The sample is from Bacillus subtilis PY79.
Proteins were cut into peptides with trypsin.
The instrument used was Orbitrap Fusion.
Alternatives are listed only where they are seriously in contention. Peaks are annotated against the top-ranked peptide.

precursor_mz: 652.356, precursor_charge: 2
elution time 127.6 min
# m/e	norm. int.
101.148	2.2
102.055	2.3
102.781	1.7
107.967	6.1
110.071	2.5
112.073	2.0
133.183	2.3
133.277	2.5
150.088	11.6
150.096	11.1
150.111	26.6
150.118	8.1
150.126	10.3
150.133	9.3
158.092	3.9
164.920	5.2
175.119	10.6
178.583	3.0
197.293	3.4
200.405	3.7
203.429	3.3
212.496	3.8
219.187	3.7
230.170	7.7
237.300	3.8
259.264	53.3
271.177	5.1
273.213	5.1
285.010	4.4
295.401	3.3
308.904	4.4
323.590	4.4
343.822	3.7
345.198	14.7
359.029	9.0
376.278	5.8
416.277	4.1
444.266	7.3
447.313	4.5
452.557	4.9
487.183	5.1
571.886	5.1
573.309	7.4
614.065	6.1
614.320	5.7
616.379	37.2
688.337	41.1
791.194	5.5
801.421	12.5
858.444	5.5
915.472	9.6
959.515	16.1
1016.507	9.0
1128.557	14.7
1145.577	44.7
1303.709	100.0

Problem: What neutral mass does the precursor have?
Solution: (m/z − 1.00728) × 2 = 1302.697 Da.

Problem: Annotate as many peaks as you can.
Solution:
175.12: y1
616.38: y6
959.52: y9
345.20: b1
444.27: b2
573.31: b3
688.34: b4
801.42: b5
858.44: b6
915.47: b7
1016.51: b8
158.09: y1-NH3
271.18: y2-NH3
416.28: a2
1303.71: precursor
102.06: immonium E
230.17: intact tag

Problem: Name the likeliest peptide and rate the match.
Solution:
1. [+229.1629]-DVEDLGGTLR (confidence 0.99)